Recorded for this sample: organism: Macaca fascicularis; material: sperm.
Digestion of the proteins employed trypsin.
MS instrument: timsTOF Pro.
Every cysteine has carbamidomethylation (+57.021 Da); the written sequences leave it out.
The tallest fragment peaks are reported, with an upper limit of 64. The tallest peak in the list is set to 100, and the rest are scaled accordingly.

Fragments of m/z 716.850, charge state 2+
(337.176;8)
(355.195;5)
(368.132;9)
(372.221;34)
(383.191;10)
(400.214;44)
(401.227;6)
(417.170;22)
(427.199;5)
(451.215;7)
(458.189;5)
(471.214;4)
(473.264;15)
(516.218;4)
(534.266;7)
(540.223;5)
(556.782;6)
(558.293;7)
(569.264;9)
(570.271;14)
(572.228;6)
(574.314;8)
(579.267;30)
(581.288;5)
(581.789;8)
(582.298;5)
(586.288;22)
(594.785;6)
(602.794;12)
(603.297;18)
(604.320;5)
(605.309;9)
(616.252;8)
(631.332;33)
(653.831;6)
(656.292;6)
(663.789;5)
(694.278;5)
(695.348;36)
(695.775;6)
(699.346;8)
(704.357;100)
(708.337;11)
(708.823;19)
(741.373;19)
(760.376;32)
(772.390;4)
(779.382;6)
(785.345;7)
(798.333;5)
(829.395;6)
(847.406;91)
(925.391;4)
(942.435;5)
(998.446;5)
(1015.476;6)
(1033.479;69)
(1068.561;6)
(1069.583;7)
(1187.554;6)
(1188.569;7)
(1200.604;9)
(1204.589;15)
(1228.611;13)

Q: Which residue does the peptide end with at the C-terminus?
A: Lysine, i.e. K.

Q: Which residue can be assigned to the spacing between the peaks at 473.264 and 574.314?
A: A difference of 101.050 is observed; it matches threonine (T), residue mass 101.048.

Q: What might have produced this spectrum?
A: VEK[Carbamyl]WSEGTTPQK - fairly confident

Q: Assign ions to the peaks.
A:
y_3	372.22
y_4	473.26
y_5	574.31
y_6	631.33
y_7	760.38
y_8	847.41
y_9	1033.48
y_10	1204.59
y_10^2	602.79
b_3	400.21
b_4	586.29
y_3-17	355.20
y_8-18	829.40
y_9-18	1015.48
y_10-17	1187.55
b_3-17	383.19
b_4-17	569.26
b_5-17	656.29
b_6-17	785.35
b_8-18	942.44
a_4	558.29
p-17^2	708.34

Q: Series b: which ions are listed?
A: b3 and b4.